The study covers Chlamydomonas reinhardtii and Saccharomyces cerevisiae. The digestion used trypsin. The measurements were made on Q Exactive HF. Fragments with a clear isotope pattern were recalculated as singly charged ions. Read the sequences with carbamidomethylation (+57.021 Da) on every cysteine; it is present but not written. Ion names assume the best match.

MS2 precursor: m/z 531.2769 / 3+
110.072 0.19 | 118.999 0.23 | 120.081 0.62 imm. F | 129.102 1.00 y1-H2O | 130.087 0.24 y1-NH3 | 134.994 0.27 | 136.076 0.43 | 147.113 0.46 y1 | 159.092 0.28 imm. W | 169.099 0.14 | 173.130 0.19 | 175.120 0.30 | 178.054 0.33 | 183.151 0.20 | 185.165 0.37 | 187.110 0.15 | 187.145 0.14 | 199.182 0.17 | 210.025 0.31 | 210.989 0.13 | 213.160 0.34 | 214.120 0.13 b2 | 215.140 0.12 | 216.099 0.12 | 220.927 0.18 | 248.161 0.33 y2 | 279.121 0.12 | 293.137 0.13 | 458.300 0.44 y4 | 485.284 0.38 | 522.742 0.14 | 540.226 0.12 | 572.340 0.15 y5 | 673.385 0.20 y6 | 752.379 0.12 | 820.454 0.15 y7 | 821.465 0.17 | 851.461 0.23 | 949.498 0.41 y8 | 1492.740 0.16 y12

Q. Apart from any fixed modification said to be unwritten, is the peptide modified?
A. No, there is none to report.

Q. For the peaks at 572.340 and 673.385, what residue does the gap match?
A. A difference of 101.045 is observed; it matches threonine (T), residue mass 101.048.

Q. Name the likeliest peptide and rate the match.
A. VNDWKEFTNPITK - 0.99

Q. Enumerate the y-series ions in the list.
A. y1, y2, y4, y5, y6, y7, y8 and y12.